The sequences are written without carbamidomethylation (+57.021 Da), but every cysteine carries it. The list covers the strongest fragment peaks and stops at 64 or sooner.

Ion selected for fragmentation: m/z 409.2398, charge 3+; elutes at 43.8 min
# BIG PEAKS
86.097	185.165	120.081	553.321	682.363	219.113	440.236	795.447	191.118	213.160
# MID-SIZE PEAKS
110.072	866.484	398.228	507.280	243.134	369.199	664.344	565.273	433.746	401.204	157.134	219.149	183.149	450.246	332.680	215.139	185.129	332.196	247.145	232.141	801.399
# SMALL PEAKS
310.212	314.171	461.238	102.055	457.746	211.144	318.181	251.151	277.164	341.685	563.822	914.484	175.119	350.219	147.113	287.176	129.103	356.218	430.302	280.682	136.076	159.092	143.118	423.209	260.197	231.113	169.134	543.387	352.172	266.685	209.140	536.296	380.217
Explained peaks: 232.141 [y2]; 369.199 [y3]; 440.236 [y4]; 553.321 [y5]; 277.164 [y5++]; 682.363 [y6]; 341.685 [y6++]; 795.447 [y7]; 398.228 [y7++]; 866.484 [y8]; 433.746 [y8++]; 507.280 [y9++]; 213.160 [b2]; 352.172 [y3-NH3]; 423.209 [y4-NH3]; 536.296 [y5-NH3]; 332.680 [y6-H2O++]; 185.165 [a2]; 157.134 [int. AL-CO]; 185.129 [int. AL]; 191.118 [int. FA-CO]; 215.139 [int. LE-CO]; 219.113 [int. FA]; 219.149 [int. VF-CO]; 243.134 [int. LE]; 247.145 [int. VF]; 314.171 [int. ALE]; 318.181 [int. VFA]; 332.196 [int. FAL]; 356.218 [int. LEL]; 461.238 [int. FALE]; 86.097 [imm L/I]; 102.055 [imm E]; 110.072 [imm H]; 120.081 [imm F]
Proposed peptides:
- LVFALELAHRG (very high, 99%)
PTMs: none
Elemental formula: C57H92N16O14
Theoretical neutral mass: 1224.6979 Da
Precursor mass error: -0.3 ppm
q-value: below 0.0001
Protein match: Flagellar brake protein YcgR (ycgR, Q0JY46)
Position in protein: 277-287
Protein's organism: Cupriavidus necator
Order not fixed by the main ion series: L1-V2, R10-G11

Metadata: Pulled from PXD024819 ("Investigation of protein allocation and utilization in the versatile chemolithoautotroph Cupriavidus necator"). organism=Cupriavidus necator H16. Bead-beating lysis in urea/TEAB, DTT reduction, chloroacetamide alkylation, Lys-C and trypsin digestion, SPE cleanup; nanoLC C18 (50 cm) 90 min gradient on Q Exactive HF, data-dependent top-8 acquisition, label-free. Recorded for this sample: strain: H16 (DSM 428); genome: GCA_000009285.2; material: whole cells; setting: chemostat steady state; medium: minimal medium, ammonium limitation (fructose carbon source); dilution rate: 0.25 per hour. Enzyme: trypsin. The spectra come from Q Exactive HF, and fragmentation was by HCD.